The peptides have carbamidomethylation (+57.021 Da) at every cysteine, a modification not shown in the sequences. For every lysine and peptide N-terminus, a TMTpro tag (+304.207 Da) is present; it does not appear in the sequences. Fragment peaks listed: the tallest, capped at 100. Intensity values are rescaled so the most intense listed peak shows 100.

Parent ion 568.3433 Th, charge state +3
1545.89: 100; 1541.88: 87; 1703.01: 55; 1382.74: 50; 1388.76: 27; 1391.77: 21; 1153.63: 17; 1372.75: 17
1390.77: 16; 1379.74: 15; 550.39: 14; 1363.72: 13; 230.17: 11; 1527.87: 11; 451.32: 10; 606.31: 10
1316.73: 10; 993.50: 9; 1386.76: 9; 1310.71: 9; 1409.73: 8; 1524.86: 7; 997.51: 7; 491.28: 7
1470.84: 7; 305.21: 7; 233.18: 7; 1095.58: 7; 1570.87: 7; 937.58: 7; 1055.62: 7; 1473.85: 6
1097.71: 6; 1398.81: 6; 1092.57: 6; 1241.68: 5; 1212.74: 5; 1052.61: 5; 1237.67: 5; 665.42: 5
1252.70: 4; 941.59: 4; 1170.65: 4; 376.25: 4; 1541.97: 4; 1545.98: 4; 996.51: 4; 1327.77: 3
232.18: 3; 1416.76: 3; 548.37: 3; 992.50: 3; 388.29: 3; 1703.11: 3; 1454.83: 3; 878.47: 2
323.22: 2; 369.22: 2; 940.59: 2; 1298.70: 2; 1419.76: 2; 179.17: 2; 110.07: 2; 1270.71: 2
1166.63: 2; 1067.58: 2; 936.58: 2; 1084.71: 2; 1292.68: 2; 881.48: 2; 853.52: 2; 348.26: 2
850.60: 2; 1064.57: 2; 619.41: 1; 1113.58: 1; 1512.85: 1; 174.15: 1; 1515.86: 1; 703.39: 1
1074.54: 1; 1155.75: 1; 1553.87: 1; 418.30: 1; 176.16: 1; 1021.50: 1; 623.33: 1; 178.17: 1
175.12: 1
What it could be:
1. ADDKDVK | 90%
Chemical formula: C56[13C]21H130N12[15N]6O23
Bond coverage: 6 of 6
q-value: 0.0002
Stretches of unproven order: none
Assignments: 1703.01: parent+; 1153.63: b5+; 550.39: y2+; 451.32: y1+; 606.31: b3+; 491.28: b2+; 305.21: intact tag; 1097.71: y4+; 1212.74: y5+; 665.42: y3+; 1252.70: b6+; 376.25: b1+; 1327.77: y6+; 348.26: a1+

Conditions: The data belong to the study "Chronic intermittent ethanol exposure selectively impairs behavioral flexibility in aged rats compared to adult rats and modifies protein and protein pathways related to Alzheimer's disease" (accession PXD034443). Sampled organism(s): Rattus norvegicus. Hippocampus homogenized in 8 M urea/HEPES by sonication, reduced with TCEP, alkylated with iodoacetamide, trypsin digested; TMTpro labelled, fractionated, phosphopeptides enriched for phospho runs; analysed on Q Exactive HF. The sample: material: hippocampus; time: aged (70 weeks old at start); tmt mix: ethanol gavage and water gavage rats; fraction: 23. The sample was digested using trypsin. Instrument = Q Exactive HF.